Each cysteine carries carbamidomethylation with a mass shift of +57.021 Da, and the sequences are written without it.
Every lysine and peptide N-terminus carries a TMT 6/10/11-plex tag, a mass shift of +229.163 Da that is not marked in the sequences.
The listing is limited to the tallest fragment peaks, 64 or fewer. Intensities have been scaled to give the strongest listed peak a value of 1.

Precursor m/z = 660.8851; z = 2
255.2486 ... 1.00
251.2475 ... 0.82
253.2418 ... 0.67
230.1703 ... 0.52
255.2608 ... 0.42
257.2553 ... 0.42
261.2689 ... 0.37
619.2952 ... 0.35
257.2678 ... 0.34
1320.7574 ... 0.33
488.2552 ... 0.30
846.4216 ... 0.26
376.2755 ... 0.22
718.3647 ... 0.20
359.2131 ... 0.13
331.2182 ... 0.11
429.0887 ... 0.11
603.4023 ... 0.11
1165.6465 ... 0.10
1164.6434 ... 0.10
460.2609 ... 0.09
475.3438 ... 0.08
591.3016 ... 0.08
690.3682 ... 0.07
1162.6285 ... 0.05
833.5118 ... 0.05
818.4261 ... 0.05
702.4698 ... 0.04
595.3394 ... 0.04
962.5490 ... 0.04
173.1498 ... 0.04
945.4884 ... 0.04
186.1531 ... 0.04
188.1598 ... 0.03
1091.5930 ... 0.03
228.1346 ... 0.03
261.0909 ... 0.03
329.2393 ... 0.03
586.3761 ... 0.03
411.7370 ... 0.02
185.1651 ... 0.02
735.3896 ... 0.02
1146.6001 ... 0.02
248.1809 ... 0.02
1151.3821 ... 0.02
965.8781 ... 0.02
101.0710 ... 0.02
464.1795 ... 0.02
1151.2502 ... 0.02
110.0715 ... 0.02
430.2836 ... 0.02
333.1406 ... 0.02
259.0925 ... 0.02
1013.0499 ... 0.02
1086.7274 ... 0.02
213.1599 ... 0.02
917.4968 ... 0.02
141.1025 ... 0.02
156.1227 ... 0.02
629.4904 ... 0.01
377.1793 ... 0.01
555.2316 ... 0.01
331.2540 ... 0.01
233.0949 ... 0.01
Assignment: EEMVQVK (0.99)
Mods: only the fixed ones | Share of listed intensity explained: 38% | Precursor neutral mass: 1319.756 Da
Annotation: 101.0710 Q immonium; 230.1703 whole tag; 331.2182 a1; 359.2131 b1; 376.2755 y1; 460.2609 a2; 475.3438 y2; 488.2552 b2; 586.3761 y3-NH3; 591.3016 a3; 603.4023 y3; 619.2952 b3; 690.3682 a4; 702.4698 y4; 718.3647 b4; 818.4261 a5; 833.5118 y5; 846.4216 b5; 917.4968 a6; 945.4884 b6; 962.5490 y6; 1320.7574 precursor

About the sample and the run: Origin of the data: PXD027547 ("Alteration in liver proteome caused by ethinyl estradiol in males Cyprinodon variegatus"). Organism: Cyprinodon variegatus. Sample details: run type: fraction series; material: liver; sex: male; TMT mix: 5 ethinyl estradiol 100 ng/L pools and 5 solvent control (DMSO) pools; time: 7 days exposure. Protease: trypsin. Run on LTQ Orbitrap Elite.